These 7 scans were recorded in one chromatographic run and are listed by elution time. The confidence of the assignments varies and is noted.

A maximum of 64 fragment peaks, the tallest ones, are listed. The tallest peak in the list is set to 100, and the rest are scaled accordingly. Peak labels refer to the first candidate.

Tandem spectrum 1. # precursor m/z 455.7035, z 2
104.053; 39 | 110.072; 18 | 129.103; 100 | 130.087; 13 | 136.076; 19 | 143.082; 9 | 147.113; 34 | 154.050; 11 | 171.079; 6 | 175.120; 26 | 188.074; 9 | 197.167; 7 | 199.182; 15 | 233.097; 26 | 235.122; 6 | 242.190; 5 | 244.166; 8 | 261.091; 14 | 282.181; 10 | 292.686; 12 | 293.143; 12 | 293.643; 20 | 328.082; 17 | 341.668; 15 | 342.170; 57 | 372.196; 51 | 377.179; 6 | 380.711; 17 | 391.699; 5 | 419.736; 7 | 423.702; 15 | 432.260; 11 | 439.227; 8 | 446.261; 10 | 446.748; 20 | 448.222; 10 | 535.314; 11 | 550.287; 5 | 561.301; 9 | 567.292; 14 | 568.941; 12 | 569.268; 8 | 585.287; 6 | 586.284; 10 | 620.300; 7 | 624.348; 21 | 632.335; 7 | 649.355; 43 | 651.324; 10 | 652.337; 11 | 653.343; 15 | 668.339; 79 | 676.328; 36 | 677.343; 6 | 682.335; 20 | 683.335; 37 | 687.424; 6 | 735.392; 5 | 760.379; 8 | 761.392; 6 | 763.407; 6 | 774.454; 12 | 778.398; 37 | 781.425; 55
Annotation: 104.053 = imm. M; 175.120 = y1; 423.702 = precursor-CH4SO 2+; 432.260 = y4; 561.301 = y5; 676.328 = y6
First choice: SM[+15.9949]DESIGR
Assignment confidence: likely

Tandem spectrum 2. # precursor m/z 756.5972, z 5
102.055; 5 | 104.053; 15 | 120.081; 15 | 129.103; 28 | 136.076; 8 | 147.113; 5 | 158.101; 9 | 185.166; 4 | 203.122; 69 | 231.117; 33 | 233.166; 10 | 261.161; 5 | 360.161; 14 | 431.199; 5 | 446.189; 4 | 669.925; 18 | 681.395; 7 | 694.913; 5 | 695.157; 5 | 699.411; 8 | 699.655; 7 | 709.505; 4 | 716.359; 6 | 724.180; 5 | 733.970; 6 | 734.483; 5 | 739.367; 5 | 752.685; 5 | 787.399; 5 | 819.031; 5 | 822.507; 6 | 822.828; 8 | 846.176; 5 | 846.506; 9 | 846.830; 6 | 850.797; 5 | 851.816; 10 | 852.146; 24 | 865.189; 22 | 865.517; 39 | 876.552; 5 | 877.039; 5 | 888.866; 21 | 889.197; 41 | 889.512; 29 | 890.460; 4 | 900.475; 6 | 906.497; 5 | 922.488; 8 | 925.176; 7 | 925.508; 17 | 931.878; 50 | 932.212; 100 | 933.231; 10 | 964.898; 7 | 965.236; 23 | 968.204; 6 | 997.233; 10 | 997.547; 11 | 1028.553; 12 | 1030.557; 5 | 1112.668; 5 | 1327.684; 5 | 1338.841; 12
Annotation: 102.055 = imm. E; 104.053 = imm. M; 120.081 = imm. F; 136.076 = imm. Y; 446.189 = b5; 716.359 = y6; 787.399 = y7; 851.816 = y22 3+; 852.146 = y22 3+ isotope; 900.475 = y8; 925.176 = y24 3+; 925.508 = y24 3+ isotope; 1030.557 = y27 3+
First choice: SSEAAMLTSQGYPLLFNREVIDKAEKLAPSDLER
Assignment confidence: possible

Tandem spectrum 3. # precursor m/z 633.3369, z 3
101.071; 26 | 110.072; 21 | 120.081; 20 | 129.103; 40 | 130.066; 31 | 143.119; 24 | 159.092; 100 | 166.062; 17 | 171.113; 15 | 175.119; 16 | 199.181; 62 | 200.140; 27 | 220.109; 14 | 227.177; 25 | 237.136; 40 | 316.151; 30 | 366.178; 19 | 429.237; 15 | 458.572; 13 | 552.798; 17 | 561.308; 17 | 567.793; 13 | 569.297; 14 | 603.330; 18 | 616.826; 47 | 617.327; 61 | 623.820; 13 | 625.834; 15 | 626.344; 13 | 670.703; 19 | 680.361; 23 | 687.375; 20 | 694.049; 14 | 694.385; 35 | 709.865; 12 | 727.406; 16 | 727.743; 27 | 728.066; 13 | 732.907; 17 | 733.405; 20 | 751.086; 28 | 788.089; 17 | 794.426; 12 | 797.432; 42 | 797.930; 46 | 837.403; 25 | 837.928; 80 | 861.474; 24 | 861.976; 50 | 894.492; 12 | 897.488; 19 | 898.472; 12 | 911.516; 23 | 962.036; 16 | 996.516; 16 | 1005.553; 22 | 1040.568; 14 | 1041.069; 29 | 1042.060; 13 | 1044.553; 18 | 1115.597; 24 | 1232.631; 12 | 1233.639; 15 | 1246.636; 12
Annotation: -
First choice: unknown

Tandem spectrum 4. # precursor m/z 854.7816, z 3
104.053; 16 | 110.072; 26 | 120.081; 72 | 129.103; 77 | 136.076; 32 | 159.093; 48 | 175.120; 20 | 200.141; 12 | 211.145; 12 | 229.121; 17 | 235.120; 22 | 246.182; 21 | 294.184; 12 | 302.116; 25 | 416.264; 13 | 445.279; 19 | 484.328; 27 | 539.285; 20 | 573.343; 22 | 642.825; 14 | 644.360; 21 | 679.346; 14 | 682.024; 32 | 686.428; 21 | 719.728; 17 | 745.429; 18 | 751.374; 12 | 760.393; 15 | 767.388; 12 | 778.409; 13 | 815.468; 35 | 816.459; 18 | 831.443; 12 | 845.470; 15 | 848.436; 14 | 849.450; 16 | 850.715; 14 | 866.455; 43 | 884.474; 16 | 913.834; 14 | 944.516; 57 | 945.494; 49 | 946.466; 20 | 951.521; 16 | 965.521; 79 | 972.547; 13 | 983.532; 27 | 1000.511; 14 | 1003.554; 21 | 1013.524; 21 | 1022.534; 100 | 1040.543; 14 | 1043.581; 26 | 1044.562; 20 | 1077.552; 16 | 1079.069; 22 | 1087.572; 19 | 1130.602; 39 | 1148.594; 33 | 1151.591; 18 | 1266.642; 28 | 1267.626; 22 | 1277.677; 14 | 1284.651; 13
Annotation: -
First choice: unassigned

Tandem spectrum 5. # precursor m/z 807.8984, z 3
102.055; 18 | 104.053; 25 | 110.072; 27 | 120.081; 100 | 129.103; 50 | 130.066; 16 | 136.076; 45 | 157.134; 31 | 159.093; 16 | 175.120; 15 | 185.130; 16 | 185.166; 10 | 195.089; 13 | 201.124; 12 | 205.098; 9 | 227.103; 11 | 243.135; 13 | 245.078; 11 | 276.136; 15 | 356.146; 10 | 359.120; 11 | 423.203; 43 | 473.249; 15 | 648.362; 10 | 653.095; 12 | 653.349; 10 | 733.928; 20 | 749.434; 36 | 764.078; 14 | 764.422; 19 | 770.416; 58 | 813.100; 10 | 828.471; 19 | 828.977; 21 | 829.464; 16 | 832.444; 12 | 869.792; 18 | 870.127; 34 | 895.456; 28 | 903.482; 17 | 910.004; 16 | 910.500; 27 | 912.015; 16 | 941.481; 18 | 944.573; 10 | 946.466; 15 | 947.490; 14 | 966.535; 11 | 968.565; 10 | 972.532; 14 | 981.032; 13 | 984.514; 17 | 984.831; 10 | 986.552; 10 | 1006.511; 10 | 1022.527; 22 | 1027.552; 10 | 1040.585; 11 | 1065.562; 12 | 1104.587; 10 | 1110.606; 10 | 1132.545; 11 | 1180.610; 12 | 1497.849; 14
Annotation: -
First choice: no confident match

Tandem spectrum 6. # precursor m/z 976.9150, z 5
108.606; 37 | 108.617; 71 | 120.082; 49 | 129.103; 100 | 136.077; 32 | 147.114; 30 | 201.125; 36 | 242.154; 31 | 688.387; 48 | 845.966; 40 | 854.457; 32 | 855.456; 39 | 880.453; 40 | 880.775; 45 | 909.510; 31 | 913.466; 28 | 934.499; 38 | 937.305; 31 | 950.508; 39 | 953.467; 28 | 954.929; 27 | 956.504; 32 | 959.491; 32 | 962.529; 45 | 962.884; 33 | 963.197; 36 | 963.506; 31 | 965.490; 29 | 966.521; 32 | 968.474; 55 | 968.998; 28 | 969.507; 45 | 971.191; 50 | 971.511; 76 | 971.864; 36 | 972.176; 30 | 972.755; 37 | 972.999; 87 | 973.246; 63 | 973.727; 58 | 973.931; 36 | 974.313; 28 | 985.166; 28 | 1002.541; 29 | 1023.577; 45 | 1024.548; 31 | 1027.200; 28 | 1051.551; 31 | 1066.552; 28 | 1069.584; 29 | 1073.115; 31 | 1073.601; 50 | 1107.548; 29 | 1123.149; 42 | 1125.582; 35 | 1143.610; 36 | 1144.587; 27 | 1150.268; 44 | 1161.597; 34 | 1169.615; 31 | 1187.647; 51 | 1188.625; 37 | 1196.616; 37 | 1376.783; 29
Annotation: -
First choice: no reliable match

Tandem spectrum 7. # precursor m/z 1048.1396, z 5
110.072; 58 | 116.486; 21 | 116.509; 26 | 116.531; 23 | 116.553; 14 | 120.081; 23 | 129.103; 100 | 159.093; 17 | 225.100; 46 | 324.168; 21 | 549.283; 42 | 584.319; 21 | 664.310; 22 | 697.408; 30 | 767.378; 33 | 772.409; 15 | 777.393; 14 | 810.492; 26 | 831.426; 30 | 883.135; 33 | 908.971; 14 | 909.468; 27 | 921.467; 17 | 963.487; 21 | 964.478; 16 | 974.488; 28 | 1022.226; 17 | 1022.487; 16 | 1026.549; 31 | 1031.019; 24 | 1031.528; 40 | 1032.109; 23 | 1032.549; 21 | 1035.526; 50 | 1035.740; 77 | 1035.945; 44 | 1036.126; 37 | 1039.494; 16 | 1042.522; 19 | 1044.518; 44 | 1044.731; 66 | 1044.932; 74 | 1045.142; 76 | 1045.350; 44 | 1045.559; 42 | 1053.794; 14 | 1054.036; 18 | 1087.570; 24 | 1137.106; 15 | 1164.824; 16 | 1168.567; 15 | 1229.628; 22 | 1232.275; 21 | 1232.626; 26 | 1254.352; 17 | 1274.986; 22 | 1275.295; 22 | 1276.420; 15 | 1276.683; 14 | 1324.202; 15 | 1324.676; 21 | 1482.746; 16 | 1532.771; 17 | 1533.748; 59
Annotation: -
First choice: none found

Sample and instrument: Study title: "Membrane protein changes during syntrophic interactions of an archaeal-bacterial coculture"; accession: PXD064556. Species listed for the study: Nitratidesulfovibrio vulgaris str. Hildenborough and Methanococcus maripaludis S2. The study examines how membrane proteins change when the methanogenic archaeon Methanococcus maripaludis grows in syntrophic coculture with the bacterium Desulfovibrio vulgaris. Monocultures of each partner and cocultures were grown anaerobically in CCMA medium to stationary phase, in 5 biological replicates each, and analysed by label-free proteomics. Stationary-phase cells pelleted, washed, sonicated in Tris; 100 µg protein reduced, alkylated and trypsin-digested by protein aggregation capture; peptides analysed by EASY nanoLC1000 with Orbitrap Exploris 480 MS/MS, label-free. The sample was digested using trypsin. The instrument in this experiment was Orbitrap Exploris 480; ions were fragmented by HCD.